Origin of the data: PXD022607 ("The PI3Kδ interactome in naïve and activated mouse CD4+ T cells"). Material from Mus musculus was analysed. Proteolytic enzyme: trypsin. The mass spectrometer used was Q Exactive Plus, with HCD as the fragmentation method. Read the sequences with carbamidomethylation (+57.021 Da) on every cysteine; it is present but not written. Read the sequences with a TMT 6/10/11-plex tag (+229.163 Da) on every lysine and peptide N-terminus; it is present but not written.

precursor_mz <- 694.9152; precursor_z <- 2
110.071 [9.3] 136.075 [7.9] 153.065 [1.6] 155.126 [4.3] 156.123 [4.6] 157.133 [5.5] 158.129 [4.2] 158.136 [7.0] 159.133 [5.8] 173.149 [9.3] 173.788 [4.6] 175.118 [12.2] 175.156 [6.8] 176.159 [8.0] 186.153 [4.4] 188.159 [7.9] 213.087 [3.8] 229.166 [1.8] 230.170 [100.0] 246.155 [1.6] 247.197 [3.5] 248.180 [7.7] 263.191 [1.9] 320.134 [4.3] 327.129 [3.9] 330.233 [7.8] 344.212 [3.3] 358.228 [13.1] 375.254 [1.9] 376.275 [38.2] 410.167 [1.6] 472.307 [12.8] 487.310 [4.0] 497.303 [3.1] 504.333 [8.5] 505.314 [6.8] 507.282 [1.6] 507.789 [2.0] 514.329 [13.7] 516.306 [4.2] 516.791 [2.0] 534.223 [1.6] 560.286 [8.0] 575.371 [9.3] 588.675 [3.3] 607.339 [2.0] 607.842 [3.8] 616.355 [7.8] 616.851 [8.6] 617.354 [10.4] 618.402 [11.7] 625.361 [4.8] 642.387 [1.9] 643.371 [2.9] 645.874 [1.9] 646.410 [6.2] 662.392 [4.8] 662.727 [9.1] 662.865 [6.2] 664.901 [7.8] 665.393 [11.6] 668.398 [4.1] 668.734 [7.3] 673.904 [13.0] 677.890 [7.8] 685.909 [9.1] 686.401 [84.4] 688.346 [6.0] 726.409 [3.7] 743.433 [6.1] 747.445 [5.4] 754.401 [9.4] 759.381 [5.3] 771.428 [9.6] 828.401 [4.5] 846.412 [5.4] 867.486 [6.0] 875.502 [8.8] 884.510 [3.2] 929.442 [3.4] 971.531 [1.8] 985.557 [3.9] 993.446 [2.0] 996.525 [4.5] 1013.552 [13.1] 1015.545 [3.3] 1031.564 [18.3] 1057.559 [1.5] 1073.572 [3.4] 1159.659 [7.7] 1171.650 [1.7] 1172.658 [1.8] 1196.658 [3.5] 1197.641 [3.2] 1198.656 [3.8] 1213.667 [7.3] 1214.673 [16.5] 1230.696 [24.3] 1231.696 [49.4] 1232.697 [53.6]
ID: QRQELEK (near certain, 99%)
PTMs: only the fixed ones | Formula: C54[13C]8H107N15[15N]2O18 | Calculated monoisotopic mass: 1387.8189 Da | Bonds covered: 6 of 6 | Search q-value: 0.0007
Identified fragments: [(376.275, "y1"), (505.314, "y2"), (618.402, "y3"), (747.445, "y4"), (875.502, "y5"), (516.306, "y6^2"), (358.228, "b1"), (514.329, "b2"), (642.387, "b3"), (771.428, "b4"), (884.510, "b5"), (1013.552, "b6"), (507.282, "b6^2"), (487.310, "y2-H2O"), (507.789, "y6-NH3^2"), (497.303, "b2-NH3"), (625.361, "b3-NH3"), (754.401, "b4-NH3"), (867.486, "b5-NH3"), (996.525, "b6-NH3"), (330.233, "a1"), (743.433, "a4"), (985.557, "a6"), (685.909, "precursor-H2O^2"), (686.401, "precursor-NH3^2"), (230.170, "intact tag")]